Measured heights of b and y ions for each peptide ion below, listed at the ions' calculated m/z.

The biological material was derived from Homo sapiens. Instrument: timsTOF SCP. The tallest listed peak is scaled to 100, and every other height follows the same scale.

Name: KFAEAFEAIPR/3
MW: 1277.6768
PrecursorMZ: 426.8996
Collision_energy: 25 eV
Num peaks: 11
272.1717 30 y2
347.2078 19 b3
385.2558 23 y3
456.2929 100 y4
476.2504 17 b4
547.2875 16 b5
585.3355 27 y5
694.3559 35 b6
732.4039 9 y6
823.3985 24 b7
894.4356 24 b8

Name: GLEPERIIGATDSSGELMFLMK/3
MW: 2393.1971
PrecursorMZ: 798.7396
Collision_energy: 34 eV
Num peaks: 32
278.1533 64 y2
300.1554 74 b3
391.2374 18 y3
397.2082 34 b4
398.2216 83 b7²⁺
454.7636 56 b8²⁺
518.7929 74 b10²⁺
538.3058 58 y4
569.3168 100 b11²⁺
626.8303 97 b12²⁺
669.3463 72 y5
670.3463 62 b13²⁺
679.8202 84 y12²⁺
682.3519 48 b6
782.4303 95 y6
795.4359 40 b7
806.8943 51 b16²⁺
856.9335 6 y16²⁺
863.4363 32 b17²⁺
908.5200 38 b8
911.4729 62 y7
965.5414 13 b9
968.4944 45 y8
1002.4908 87 b19²⁺
1036.5786 47 b10
1048.0317 66 y19²⁺
1055.5264 6 y9
1112.5531 30 y20²⁺
1142.5585 33 y10
1257.5853 28 y11
1339.6852 6 b13
1483.7388 6 b15

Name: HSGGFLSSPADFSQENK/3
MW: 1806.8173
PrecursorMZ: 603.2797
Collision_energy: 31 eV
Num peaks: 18
339.1411 37 b4
390.1983 82 y3
486.2096 41 b5
518.2407 100 y9²⁺
518.2569 51 y4
561.7567 41 y10²⁺
599.2936 55 b6
605.2728 57 y11²⁺
605.2889 41 y5
686.3256 38 b7
752.3574 27 y6
773.3577 36 b8
792.3704 30 y15²⁺
867.3843 37 y7
870.4105 27 b9
938.4214 14 y8
1035.4741 25 y9
1122.5062 36 y10

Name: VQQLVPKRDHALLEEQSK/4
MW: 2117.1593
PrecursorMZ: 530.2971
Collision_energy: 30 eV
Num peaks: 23
228.1343 25 b2
234.1448 41 y2
356.1928 49 b3
362.2034 36 y3
367.1900 49 y6²⁺
491.2460 79 y4
527.7800 38 y9²⁺
568.3453 51 b5
601.3436 49 b10²⁺
620.2886 35 y5
636.8622 51 b11²⁺
663.3441 44 y11²⁺
693.4042 65 b12²⁺
727.3915 57 y12²⁺
733.3727 22 y6
775.9179 100 y13²⁺
814.4676 27 b14²⁺
825.4521 47 y14²⁺
846.4567 4 y7
881.9941 56 y15²⁺
917.4938 23 y8
1054.5527 32 y9
1169.5797 59 y10

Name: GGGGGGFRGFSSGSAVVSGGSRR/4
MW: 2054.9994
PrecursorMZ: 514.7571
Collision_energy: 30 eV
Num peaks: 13
359.7014 100 y7²⁺
409.2356 48 y8²⁺
475.2736 29 y4
488.2701 49 y10²⁺
516.7809 48 y11²⁺
532.2950 23 y5
603.8129 76 y13²⁺
619.3270 42 y6
646.3056 28 b8
705.8578 32 y15²⁺
718.3954 25 y7
719.3471 14 b17²⁺
817.4639 7 y8

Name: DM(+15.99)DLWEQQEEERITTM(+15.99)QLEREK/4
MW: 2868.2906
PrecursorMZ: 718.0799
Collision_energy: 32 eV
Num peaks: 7
263.0696 43 b2
378.0966 50 b3
432.2565 83 y3
475.2422 100 y7²⁺
491.1806 76 b4
677.2599 62 b5
1032.5049 71 y16²⁺

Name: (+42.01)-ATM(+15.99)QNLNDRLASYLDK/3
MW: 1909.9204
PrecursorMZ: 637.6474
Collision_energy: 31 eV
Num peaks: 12
262.1397 66 y2
375.2238 67 y3
538.2872 41 y4
597.8093 79 y10²⁺
625.3192 44 y5
654.3513 53 y11²⁺
711.3728 100 y12²⁺
775.4021 79 y13²⁺
809.4404 51 y7
831.3665 23 b7
848.9198 49 y14²⁺
899.4436 69 y15²⁺

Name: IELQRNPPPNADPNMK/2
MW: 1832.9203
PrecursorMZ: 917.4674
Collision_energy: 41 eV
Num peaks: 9
278.1533 42 y2
489.2490 100 y4
604.2759 48 y5
640.3777 52 b5
754.4206 50 b6
851.4734 44 b7
983.4615 51 y9
1230.6589 57 b11
1345.6859 43 b12

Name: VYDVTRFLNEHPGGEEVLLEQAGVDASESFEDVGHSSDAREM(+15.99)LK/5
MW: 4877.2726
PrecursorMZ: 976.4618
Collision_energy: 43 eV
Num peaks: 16
497.7715 23 b8²⁺
623.7959 40 y11²⁺
795.3649 53 y14²⁺
912.4150 100 y16²⁺
922.4341 27 b16²⁺
971.9683 41 b17²⁺
976.9363 44 y17²⁺
1028.5104 21 b18²⁺
1055.9709 28 y19²⁺
1085.0524 36 b19²⁺
1113.4844 67 y20²⁺
1149.5737 38 b20²⁺
1163.0186 24 y21²⁺
1213.6030 21 b21²⁺
1246.5845 29 y11
1277.6322 27 b23²⁺

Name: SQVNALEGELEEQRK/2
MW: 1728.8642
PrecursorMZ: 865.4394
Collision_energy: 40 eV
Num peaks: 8
315.1663 100 b3
500.2463 51 b5
689.3577 56 y5
742.3730 26 b7
802.4418 28 y6
988.5058 70 y8
1117.5483 72 y9
1230.6324 46 y10

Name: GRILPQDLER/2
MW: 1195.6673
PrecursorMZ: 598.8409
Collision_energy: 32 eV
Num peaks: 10
417.2456 100 y3
440.2980 43 b4
660.3311 39 y5
665.4093 28 b6
757.3839 36 y6
780.4363 71 b7
870.4680 31 y7
893.5203 13 b8
983.5520 67 y8
1022.5629 11 b9